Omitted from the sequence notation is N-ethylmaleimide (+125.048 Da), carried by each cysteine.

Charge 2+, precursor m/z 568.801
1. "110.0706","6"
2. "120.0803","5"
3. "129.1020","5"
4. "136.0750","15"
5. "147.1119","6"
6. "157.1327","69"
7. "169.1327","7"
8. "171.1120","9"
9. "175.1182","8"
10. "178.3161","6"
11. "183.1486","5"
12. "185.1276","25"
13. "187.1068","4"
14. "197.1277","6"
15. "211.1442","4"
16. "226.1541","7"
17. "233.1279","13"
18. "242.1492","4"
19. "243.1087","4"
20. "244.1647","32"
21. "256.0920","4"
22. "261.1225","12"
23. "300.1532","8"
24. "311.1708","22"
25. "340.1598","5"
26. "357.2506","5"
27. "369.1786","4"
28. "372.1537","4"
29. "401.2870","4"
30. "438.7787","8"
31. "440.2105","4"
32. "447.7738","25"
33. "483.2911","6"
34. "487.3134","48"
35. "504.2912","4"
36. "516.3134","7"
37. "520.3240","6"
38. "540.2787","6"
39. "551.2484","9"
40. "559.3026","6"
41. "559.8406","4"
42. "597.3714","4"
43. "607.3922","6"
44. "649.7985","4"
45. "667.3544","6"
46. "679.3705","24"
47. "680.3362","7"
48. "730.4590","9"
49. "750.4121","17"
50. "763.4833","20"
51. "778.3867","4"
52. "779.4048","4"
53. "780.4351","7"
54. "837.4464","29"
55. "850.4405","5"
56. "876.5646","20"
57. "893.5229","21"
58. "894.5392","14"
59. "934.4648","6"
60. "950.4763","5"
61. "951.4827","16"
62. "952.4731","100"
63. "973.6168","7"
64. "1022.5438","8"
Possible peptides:
  AIDSAYDIIR: 0.99
Molecular formula: C50H81N13O17; Monoisotopic mass: 1135.5873 Da; Share of listed intensity explained: 41%; Bonds covered: 7 of 9; Observed mass: 1135.587 Da; Cleavage: one end was not made by the enzyme; Residues whose order the peaks leave open: A1-I2
Peak annotations: 136.0750 imm. Y; 157.1327 a2; 175.1182 y1; 185.1276 b2; 300.1532 b3; 369.1786 b4-H2O; 401.2870 y3; 440.2105 b5-H2O; 516.3134 y4; 679.3705 y5; 750.4121 y6; 837.4464 y7; 934.4648 y8-H2O; 952.4731 y8

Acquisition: Organisms in this study: Yarrowia lipolytica and Rhodotorula toruloides. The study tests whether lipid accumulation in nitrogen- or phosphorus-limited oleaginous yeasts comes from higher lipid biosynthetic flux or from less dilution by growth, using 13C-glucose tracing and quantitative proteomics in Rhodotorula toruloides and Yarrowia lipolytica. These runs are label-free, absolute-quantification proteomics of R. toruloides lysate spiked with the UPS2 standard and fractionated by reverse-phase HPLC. Sample details: strain: IFO0880; material: cells; method: label-free data-dependent acquisition, Orbitrap Fusion Lumos. The enzyme used for digestion was trypsin. The technique used to fragment the peptides was HCD.